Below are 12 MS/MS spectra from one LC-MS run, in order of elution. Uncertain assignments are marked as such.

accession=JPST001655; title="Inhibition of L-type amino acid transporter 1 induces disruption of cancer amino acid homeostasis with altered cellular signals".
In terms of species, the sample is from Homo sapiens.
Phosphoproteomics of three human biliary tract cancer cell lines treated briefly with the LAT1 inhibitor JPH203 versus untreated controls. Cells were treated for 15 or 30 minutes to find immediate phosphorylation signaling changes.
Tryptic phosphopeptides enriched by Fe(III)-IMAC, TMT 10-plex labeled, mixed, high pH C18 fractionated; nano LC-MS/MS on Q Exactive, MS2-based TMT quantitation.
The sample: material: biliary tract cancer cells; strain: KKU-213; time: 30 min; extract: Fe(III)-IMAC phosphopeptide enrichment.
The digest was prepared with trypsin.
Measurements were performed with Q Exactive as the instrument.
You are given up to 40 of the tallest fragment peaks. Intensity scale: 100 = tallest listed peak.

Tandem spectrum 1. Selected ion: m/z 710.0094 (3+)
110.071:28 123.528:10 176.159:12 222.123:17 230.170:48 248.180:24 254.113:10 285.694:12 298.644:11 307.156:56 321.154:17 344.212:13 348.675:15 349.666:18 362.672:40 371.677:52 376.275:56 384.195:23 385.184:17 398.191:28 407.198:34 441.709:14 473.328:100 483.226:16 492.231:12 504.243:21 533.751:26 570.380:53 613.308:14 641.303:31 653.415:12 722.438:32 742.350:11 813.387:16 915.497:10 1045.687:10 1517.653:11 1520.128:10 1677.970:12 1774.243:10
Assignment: (tmt)-NC(cam)HTAS(ph)TTTSSTPPK(tmt) (80%) / (tmt)-NC(cam)HTASTTTSST(ph)PPK(tmt) (10%)
Taxon: Homo sapiens
Peak identities for the leading candidate:
376.275 → y1
473.328 → y2
570.380 → y3
285.694 → y3++
344.212 → b1
504.243 → b2
641.303 → b3
321.154 → b3++
742.350 → b4
371.677 → b4++
813.387 → b5
407.198 → b5++
653.415 → y4-H2O
362.672 → b4-H2O++
398.191 → b5-H2O++
441.709 → b6-H3PO4++
492.231 → b7-H3PO4++
613.308 → a3
110.071 → immonium H
230.170 → tag ion

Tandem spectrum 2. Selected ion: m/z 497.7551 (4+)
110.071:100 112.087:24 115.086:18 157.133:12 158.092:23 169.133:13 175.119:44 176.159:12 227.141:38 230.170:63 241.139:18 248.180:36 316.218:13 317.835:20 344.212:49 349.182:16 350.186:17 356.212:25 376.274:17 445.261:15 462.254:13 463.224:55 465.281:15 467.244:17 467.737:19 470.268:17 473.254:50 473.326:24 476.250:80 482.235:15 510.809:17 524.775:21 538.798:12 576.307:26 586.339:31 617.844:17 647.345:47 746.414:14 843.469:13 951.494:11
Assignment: (tmt)-NELPMHHNSS(ph)RK(tmt) (70%) / (tmt)-NELPMHHNS(ph)SRK(tmt) (30%)
Taxon: Homo sapiens
Peak identities for the leading candidate:
376.274 → y1
350.186 → y3++
344.212 → b1
473.254 → b2
586.339 → b3
951.494 → b6
476.250 → b6++
470.268 → y6-H3PO4++
538.798 → y7-H3PO4++
467.244 → b6-H2O++
467.737 → b6-NH3++
316.218 → a1
445.261 → a2
110.071 → immonium H
112.087 → immonium R-NH3
230.170 → tag ion

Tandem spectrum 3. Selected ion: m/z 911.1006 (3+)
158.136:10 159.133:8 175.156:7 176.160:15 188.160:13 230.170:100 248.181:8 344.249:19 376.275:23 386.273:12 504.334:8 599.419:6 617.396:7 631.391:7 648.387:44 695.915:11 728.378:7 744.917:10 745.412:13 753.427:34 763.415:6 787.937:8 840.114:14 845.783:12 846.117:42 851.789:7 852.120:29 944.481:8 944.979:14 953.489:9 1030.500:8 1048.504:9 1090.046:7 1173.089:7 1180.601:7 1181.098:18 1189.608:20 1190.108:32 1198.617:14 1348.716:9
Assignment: (tmt)-RQINYK(tmt)EDS(ph)ES(ph)DGSQK(tmt) (95%)
Chemical formula: C100[13C]12H184N27[15N]3O44P2; Share of listed intensity explained: 44%; Backbone bonds with an ion: 8 of 15; Taxon: Homo sapiens
Peak identities:
376.275 → y1
504.334 → y2
648.387 → y4
763.415 → y5
386.273 → b1
631.391 → b6++
695.915 → b7++
753.427 → b8++
744.917 → b8-NH3++
787.937 → b9-H3PO4++
599.419 → a3
230.170 → tag ion
745.412 → b8-NH3++ isotope

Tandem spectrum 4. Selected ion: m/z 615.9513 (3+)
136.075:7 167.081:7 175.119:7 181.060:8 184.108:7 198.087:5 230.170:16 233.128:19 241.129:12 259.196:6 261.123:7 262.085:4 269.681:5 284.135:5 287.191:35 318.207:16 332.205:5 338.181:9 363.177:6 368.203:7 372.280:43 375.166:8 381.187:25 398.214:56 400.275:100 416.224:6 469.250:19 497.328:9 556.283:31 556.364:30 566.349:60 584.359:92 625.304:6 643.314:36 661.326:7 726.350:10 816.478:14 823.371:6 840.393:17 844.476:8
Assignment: (tmt)-GLPSPYNM(ox)SSAPGS(ph)R (95%)
Chemical formula: C72[13C]4H122N20[15N]O28PS; Share of listed intensity explained: 78%; Backbone bonds with an ion: 6 of 14; Taxon: Homo sapiens
Peak identities:
175.119 → y1
287.191 → b1
400.275 → b2
497.328 → b3
584.359 → b4
844.476 → b6
398.214 → y4-H3PO4
469.250 → y5-H3PO4
556.283 → y6-H3PO4
643.314 → y7-H3PO4
566.349 → b4-H2O
259.196 → a1
372.280 → a2
556.364 → a4
816.478 → a6
233.128 → int. PY-CO
261.123 → int. PY
262.085 → int. NM(ox)
375.166 → int. PYN
136.075 → immonium Y
230.170 → tag ion

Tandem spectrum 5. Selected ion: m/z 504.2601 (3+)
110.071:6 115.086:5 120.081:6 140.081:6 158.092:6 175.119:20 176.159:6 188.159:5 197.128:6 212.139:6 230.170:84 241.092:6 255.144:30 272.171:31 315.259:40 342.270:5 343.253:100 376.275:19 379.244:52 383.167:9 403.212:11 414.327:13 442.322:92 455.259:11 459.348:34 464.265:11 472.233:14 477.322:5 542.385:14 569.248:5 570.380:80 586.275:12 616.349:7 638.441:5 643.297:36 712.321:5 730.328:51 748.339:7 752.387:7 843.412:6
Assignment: (tmt)-IVQISGNS(ph)MPR (99%)
Chemical formula: C58[13C]4H109N17[15N]O21PS; Share of listed intensity explained: 73%; Backbone bonds with an ion: 6 of 10; Taxon: Homo sapiens
Peak identities:
175.119 → y1
272.171 → y2
403.212 → y3
343.253 → b1
442.322 → b2
570.380 → b3
158.092 → y1-NH3
255.144 → y2-NH3
472.233 → y4-H3PO4
586.275 → y5-H3PO4
643.297 → y6-H3PO4
730.328 → y7-H3PO4
843.412 → y8-H3PO4
315.259 → a1
414.327 → a2
542.385 → a3
230.170 → tag ion

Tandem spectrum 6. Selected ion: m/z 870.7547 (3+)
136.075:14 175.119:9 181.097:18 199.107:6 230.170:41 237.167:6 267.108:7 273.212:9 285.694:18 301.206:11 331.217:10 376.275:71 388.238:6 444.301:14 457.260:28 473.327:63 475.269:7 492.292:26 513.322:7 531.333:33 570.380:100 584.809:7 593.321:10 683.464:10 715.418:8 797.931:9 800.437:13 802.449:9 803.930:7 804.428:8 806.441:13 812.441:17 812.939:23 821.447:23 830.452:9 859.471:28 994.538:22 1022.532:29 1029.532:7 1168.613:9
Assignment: (tmt)-TLSPSSGYSS(ph)QSGT(ph)PTLPPK(tmt) (20%) / (tmt)-TLSPSSGYSSQS(ph)GT(ph)PTLPPK(tmt) (20%) / (tmt)-TLSPSSGYS(ph)SQSGT(ph)PTLPPK(tmt) (15%) / (tmt)-TLSPSSGYSSQSGT(ph)PT(ph)LPPK(tmt) (10%)
Peak identities for the leading candidate:
376.275 → y1
473.327 → y2
237.167 → y2++
570.380 → y3
285.694 → y3++
683.464 → y4
331.217 → b1
444.301 → b2
531.333 → b3
715.418 → b5
802.449 → b6
859.471 → b7
1022.532 → b8
513.322 → b3-H2O
994.538 → a8
181.097 → int. PT-H2O
199.107 → int. PT
136.075 → immonium Y
230.170 → tag ion

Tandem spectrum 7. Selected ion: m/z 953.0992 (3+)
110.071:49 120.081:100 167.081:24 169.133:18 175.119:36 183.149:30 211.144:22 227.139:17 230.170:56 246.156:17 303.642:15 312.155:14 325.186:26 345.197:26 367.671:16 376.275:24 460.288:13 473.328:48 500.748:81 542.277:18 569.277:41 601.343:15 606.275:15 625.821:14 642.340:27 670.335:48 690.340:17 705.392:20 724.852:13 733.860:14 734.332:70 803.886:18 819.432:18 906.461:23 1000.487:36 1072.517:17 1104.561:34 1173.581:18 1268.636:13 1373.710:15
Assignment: (tmt)-DM(ox)NQPSSSFFSIS(ph)PTSNSSATIAR (80%) / (tmt)-DM(ox)NQPS(ph)SSFFSISPTSNSSATIAR (5%)
Taxon: Homo sapiens
Peak identities for the leading candidate:
175.119 → y1
246.156 → y2
460.288 → y4
705.392 → y7
819.432 → y8
906.461 → y9
1104.561 → y11
345.197 → b1
606.275 → b3
734.332 → b4
1173.581 → y12-H3PO4
1373.710 → y14-H3PO4
542.277 → b3-CH4SO
670.335 → b4-CH4SO
120.081 → immonium F
230.170 → tag ion

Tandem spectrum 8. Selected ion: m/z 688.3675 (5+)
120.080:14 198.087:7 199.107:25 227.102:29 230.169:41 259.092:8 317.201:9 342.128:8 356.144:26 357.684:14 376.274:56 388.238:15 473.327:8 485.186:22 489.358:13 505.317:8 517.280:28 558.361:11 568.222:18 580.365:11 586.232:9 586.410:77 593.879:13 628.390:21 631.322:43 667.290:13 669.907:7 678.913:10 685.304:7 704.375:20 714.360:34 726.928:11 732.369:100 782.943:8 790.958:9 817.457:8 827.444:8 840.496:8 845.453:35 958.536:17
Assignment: (tmt)-SAENTILPEEETVVQNTS(ph)AGK(tmt)DPLK(tmt) (90%) / (tmt)-SAENTILPEEETVVQNT(ph)SAGK(tmt)DPLK(tmt) (5%)
Chemical formula: C137[13C]12H249N33[15N]3O53P; Share of listed intensity explained: 83%; Backbone bonds with an ion: 12 of 24; Taxon: Homo sapiens
Peak identities for the leading candidate:
376.274 → y1
489.358 → y2
586.410 → y3
558.361 → y6++
593.879 → y7++
317.201 → b1
388.238 → b2
517.280 → b3
631.322 → b4
732.369 → b5
845.453 → b6
958.536 → b7
628.390 → y8-H3PO4++
678.913 → y9-H3PO4++
714.360 → b5-H2O
827.444 → b6-H2O
704.375 → a5
817.457 → a6
199.107 → int. PE-CO
227.102 → int. PE
259.092 → int. EE
356.144 → int. PEE
485.186 → int. PEEE
586.232 → int. PEEET
685.304 → int. PEEETV
230.169 → tag ion

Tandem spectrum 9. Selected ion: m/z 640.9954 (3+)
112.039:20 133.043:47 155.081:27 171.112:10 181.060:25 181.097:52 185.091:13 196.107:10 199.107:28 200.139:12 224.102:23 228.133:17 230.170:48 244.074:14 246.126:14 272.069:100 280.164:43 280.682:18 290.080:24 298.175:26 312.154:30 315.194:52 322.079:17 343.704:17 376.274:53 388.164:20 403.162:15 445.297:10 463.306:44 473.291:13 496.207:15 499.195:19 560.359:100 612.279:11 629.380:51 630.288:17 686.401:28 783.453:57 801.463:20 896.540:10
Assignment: (ac)-SC(cam)INLPTVLPGS(ph)PSK(tmt) (99%)
Chemical formula: C78[13C]4H139N19[15N]O28PS; Share of listed intensity explained: 84%; Backbone bonds with an ion: 6 of 14; Taxon: Homo sapiens
Peak identities:
376.274 → y1
463.306 → y2
560.359 → y3
280.682 → y3++
290.080 → b2
403.162 → b3
630.288 → b5
445.297 → y2-H2O
629.380 → y4-H3PO4
315.194 → y4-H3PO4++
686.401 → y5-H3PO4
343.704 → y5-H3PO4++
783.453 → y6-H3PO4
896.540 → y7-H3PO4
272.069 → b2-H2O
499.195 → b4-H2O
612.279 → b5-H2O
155.081 → int. PG
171.112 → int. PT-CO
181.097 → int. PT-H2O
185.091 → int. PS
199.107 → int. PT
200.139 → int. IN-CO
228.133 → int. IN
280.164 → int. PTV-H2O
298.175 → int. PTV
322.079 → int. PGS(ph)
388.164 → int. C(cam)IN
133.043 → immonium C(cam)
230.170 → tag ion

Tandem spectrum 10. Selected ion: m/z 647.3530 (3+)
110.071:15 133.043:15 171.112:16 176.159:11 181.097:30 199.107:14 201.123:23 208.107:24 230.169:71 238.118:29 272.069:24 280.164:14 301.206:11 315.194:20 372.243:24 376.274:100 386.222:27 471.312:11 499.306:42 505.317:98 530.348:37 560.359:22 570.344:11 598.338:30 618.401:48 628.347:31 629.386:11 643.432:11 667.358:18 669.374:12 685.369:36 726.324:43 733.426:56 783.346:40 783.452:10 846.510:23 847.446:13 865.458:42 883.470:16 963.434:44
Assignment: (tmt)-SS(ph)LEGPTILDIEK(tmt) (80%) / (tmt)-S(ph)SLEGPTILDIEK(tmt) (20%)
Taxon: Homo sapiens
Peak identities for the leading candidate:
376.274 → y1
505.317 → y2
618.401 → y3
733.426 → y4
846.510 → y5
726.324 → b4
783.346 → b5
570.344 → y8-H2O++
386.222 → b2-H3PO4
499.306 → b3-H3PO4
628.347 → b4-H3PO4
685.369 → b5-H3PO4
883.470 → b7-H3PO4
963.434 → b7-H2O
171.112 → int. PT-CO
181.097 → int. PT-H2O
199.107 → int. PT
230.169 → tag ion

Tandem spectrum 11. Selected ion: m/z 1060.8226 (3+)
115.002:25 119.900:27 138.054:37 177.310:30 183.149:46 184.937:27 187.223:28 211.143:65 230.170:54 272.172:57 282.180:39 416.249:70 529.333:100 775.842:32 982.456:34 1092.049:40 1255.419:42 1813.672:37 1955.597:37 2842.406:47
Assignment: (tmt)-WIPLS(ph)SDAQAPLAQPESPTAS(ph)AGDEPR (10%) / (tmt)-WIPLSS(ph)DAQAPLAQPESPTAS(ph)AGDEPR (10%) / (tmt)-WIPLSSDAQAPLAQPES(ph)PTAS(ph)AGDEPR (5%) / (tmt)-WIPLS(ph)SDAQAPLAQPESPT(ph)ASAGDEPR (5%)
Peak identities for the leading candidate:
272.172 → y2
416.249 → b1
529.333 → b2
982.456 → y10-H3PO4
282.180 → int. APL
230.170 → tag ion

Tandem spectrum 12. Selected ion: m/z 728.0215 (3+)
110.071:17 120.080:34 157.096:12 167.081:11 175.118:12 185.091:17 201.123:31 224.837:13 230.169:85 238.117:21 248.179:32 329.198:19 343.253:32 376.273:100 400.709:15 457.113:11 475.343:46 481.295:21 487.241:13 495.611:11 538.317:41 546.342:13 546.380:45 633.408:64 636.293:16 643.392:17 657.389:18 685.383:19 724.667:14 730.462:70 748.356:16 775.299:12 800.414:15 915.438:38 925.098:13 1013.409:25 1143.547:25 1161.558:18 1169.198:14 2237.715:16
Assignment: (tmt)-LS(ph)S(ph)GFDDIDLPSAVK(tmt) (99%)
Chemical formula: C85[13C]8H152N18[15N]2O35P2; Share of listed intensity explained: 53%; Backbone bonds with an ion: 6 of 14; Taxon: Homo sapiens
Peak identities:
376.273 → y1
475.343 → y2
546.380 → y3
633.408 → y4
730.462 → y5
343.253 → b1
636.293 → b4-H3PO4
1013.409 → b7-H3PO4
157.096 → int. PS-CO
167.081 → int. PS-H2O
185.091 → int. PS
120.080 → immonium F
230.169 → tag ion